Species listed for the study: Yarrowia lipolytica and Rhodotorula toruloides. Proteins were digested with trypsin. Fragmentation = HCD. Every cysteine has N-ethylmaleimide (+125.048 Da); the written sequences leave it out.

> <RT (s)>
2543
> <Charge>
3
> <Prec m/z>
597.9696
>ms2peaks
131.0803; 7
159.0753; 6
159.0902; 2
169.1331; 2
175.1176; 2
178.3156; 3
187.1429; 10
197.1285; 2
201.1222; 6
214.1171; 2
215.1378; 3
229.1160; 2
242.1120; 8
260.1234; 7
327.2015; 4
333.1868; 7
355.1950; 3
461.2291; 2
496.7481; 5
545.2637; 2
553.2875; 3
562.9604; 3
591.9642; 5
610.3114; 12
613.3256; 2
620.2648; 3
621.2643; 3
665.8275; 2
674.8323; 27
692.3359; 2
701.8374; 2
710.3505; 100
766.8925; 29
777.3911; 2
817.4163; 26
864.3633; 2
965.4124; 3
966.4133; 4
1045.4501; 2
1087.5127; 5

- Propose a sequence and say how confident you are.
  SATIAENIAYGRPDASR
Estimated probability: 0.99
Could also be: none close

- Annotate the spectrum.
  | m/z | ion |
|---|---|
| 131.0803 | a(2) |
| 159.0753 | b(2) |
| 175.1176 | y(1) |
| 187.1429 | internal TI-CO |
| 197.1285 | internal TI-H2O |
| 215.1378 | internal TI |
| 242.1120 | b(3)-H2O |
| 260.1234 | b(3) |
| 333.1868 | y(3) |
| 355.1950 | b(4)-H2O |
| 461.2291 | y(8)++ |
| 496.7481 | y(9)++ |
| 545.2637 | y(5) |
| 553.2875 | y(10)++ |
| 591.9642 | parent-H2O+++ |
| 610.3114 | y(11)++ |
| 665.8275 | y(12)-H2O++ |
| 674.8323 | y(12)++ |
| 701.8374 | y(13)-NH3++ |
| 710.3505 | y(13)++ |
| 766.8925 | y(14)++ |
| 817.4163 | y(15)++ |

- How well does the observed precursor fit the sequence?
  The error is -2.3 ppm relative to the theoretical m/z of 597.9710.

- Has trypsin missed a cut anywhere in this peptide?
  No missed sites.

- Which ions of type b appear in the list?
  b2 and b3.